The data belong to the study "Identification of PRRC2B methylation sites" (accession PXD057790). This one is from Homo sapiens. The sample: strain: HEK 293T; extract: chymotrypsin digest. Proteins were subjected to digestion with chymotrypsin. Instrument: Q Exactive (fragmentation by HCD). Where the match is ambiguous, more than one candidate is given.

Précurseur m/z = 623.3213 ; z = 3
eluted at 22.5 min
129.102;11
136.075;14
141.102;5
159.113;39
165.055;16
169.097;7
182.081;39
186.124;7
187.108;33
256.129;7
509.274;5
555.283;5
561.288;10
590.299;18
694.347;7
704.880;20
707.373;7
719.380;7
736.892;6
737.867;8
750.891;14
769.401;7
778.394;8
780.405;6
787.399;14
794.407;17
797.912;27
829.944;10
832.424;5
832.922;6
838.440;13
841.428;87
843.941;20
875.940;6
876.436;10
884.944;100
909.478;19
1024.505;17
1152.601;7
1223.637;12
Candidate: VSSGEGKAKDAGQRTTIY
Probability correct: 99%
PTMs: none
Calculated monoisotopic mass: 1866.9436 Da
Backbone bonds with an ion: 12 of 17
Protein match: Proliferation-associated protein 2G4 (PA2G4, Q9UQ80)
Position in protein: 230-247
Organism: Homo sapiens
Precursor neutral mass: 1866.942 Da
Fragment assignments:
129.102;11 = unknown
136.075;14 = imm. Y
141.102;5 = unknown
159.113;39 = a2
165.055;16 = unknown
169.097;7 = b2-H2O
182.081;39 = y1
186.124;7 = GK internal
187.108;33 = b2
256.129;7 = b3-H2O
509.274;5 = unknown
555.283;5 = unknown
561.288;10 = y16^3
590.299;18 = y17^3
694.347;7 = unknown
704.880;20 = y13^2
707.373;7 = unknown
719.380;7 = unknown
736.892;6 = unknown
737.867;8 = unknown
750.891;14 = unknown
769.401;7 = y14^2
778.394;8 = b16-H2O^2
780.405;6 = unknown
787.399;14 = b16^2
794.407;17 = unknown
797.912;27 = y15^2
829.944;10 = unknown
832.424;5 = y16-H2O^2
832.922;6 = y16-NH3^2
838.440;13 = y7
841.428;87 = y16^2
843.941;20 = b17^2
875.940;6 = y17-H2O^2
876.436;10 = y17-NH3^2
884.944;100 = y17^2
909.478;19 = y8
1024.505;17 = y9
1152.601;7 = y10
1223.637;12 = y11